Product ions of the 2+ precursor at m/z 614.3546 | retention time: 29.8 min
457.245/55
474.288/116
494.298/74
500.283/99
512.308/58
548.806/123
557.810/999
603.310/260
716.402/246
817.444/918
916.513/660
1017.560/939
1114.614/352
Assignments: 457.245 y4-NH3; 494.298 b5-H2O; 500.283 y9-H2O++; 512.308 b5; 548.806 y10-H2O++; 557.810 y10++; 603.310 y5; 716.402 y6; 817.444 y7; 916.513 y8; 1017.560 y9; 1114.614 y10
Peptide matches:
1. IPTVTIEQAQK | 0.99
Molecular formula: C54H94N14O18; Calculated mass: 1226.6871 Da; Mass error: +6.2 ppm; Backbone bonds with an ion: 6 of 10; Residues the ladder does not order: E7-K11

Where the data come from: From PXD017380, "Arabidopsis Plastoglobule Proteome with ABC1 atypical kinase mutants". The biological source of the sample is Arabidopsis thaliana. Recorded for this sample: strain: Col-0; time: 2.5 weeks growth; medium: soil, 16 hour photoperiod. Protease: trypsin. Analysis was carried out on Q Exactive.